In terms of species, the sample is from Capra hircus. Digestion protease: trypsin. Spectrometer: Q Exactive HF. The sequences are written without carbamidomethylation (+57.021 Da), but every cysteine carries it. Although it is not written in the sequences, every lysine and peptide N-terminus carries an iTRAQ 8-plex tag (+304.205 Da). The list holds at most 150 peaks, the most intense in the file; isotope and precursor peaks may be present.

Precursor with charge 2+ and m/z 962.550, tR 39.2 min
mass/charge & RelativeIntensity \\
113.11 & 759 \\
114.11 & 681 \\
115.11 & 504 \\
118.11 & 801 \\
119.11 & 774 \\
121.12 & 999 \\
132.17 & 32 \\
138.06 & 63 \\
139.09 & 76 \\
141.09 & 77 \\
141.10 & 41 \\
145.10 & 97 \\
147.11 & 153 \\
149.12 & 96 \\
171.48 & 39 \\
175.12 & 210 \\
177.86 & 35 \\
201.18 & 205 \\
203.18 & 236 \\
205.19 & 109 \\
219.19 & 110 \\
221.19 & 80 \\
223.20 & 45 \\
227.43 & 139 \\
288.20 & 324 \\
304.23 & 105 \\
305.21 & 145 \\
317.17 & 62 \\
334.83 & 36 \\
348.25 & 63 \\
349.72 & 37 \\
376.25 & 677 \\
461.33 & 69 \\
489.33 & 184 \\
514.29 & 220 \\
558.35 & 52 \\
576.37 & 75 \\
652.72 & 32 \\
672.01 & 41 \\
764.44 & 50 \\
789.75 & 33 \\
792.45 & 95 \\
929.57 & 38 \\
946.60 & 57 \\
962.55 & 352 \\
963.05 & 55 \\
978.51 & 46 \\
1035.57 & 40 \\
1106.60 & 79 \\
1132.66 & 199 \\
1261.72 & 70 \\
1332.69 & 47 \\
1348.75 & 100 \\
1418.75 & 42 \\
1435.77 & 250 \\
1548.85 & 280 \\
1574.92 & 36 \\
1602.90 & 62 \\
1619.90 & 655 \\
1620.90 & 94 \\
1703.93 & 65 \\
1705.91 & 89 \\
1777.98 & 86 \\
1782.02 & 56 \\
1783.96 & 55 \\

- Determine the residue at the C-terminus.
  That is arginine (R).

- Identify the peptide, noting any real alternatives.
  ALSSEWKPEIR [0.99]

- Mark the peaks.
  y1 at 175.12; y2 at 288.20; y4 at 514.29; y5 at 946.60; y6 at 1132.66; y7 at 1261.72; y8 at 1348.75; y9 at 1435.77; y10 at 1548.85; b1 at 376.25; b2 at 489.33; b3 at 576.37; b5 at 792.45; b6 at 978.51; y5-NH3 at 929.57; y9-NH3 at 1418.75; b3-H2O at 558.35; b9-NH3 at 1619.90; a1 at 348.25; a2 at 461.33; a5 at 764.44; p^2+ at 962.55; cleaved tag at 305.21; reporter at 113.11; reporter at 114.11; reporter at 115.11; reporter at 118.11; reporter at 119.11; reporter at 121.12; b9-NH3 isotope at 1620.90

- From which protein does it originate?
  Neural cell adhesion molecule 1 (NCAM1, A0A452EEF8), residues 536 to 546; it is shared, with other genes numbering 5.

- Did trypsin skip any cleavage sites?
  The peptide contains none.

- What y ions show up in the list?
  y1, y2, y4, y5, y6, y7, y8, y9 and y10.